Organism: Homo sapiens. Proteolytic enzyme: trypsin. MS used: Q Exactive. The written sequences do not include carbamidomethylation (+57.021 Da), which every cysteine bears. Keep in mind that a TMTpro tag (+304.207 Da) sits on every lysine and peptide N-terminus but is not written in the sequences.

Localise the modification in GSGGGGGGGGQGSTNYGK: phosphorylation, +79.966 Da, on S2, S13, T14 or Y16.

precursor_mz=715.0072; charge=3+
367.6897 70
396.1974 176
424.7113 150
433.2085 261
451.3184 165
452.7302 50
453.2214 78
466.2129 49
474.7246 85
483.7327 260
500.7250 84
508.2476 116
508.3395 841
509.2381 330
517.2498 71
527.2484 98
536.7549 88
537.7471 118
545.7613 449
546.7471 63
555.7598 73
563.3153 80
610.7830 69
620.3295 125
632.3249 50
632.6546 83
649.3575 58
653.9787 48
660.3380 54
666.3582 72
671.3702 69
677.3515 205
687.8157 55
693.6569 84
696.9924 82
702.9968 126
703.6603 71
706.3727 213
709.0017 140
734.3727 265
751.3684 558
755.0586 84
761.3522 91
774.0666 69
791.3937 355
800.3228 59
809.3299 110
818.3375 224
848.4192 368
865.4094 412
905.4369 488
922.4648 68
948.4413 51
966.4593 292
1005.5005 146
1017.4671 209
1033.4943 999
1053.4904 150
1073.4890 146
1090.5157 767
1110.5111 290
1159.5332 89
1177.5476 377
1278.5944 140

With the modification at Y16, the peptide reads GSGGGGGGGGQGSTNY(ph)GK. With the modification on Y16 there is a fit to y4++ at 433.2085, y3 at 751.3684 and y4 at 865.4094; with it on T14 there is not. A modification at Y16 accounts for y3 at 751.3684, y4 at 865.4094 and b13 at 1177.5476, whereas one at S13 does not. y3 at 751.3684, b11 at 1033.4943 and b12 at 1090.5157 can be matched with the modification on Y16, but not with it on S2.

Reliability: almost certain, 99%
Peak annotations:
433.2085: y4++
451.3184: y1
474.7246: y5-H2O++
483.7327: y5++
508.3395: y2
527.2484: y6++
555.7598: y7++
610.7830: y8-H2O++
620.3295: b5
649.3575: a6
677.3515: b6
706.3727: a7
709.0017: precursor-H2O+++
734.3727: b7
751.3684: y3
791.3937: b8
848.4192: b9
865.4094: y4
905.4369: b10
948.4413: y5-H2O
966.4593: y5
1005.5005: a11
1033.4943: b11
1053.4904: y6
1073.4890: b12-NH3
1090.5157: b12
1110.5111: y7
1159.5332: b13-H2O
1177.5476: b13
1278.5944: b14